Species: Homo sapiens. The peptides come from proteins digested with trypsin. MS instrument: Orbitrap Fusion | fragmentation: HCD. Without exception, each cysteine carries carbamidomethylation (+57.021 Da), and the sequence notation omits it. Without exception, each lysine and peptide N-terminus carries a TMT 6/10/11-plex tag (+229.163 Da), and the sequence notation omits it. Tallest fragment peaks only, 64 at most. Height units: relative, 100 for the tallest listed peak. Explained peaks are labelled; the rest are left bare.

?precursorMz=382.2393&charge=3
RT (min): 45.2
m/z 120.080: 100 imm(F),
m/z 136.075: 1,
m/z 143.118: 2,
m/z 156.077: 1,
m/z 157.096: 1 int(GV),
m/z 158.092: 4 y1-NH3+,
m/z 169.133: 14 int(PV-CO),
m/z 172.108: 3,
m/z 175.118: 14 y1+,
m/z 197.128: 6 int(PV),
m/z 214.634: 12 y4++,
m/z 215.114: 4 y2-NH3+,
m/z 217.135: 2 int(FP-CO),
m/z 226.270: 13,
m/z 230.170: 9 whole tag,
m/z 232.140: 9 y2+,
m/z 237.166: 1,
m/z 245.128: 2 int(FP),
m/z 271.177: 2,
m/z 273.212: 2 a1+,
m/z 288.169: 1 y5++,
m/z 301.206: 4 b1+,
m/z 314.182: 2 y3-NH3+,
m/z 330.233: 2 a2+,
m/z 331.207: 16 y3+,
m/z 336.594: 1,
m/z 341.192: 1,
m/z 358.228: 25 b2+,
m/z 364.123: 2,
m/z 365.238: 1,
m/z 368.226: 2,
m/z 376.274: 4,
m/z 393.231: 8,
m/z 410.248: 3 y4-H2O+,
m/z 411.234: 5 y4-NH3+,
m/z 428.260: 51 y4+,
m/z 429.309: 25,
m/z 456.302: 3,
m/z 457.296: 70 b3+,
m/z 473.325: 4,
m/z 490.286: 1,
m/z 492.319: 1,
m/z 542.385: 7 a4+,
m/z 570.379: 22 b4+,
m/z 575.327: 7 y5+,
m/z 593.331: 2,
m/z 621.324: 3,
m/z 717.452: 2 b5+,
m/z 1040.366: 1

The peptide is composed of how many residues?
Length: 9 residues.

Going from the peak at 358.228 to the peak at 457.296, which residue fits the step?
gap=99.068; residue=valine (V); residue mass=99.068

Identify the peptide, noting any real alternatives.
AGVIFPVGR
Assignment confidence: high, 99%

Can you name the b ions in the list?
b1, b2, b3, b4 and b5.

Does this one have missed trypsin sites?
Missed cleavages: none.

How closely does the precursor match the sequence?
We calculate m/z 382.2395, so the error is -0.6 ppm.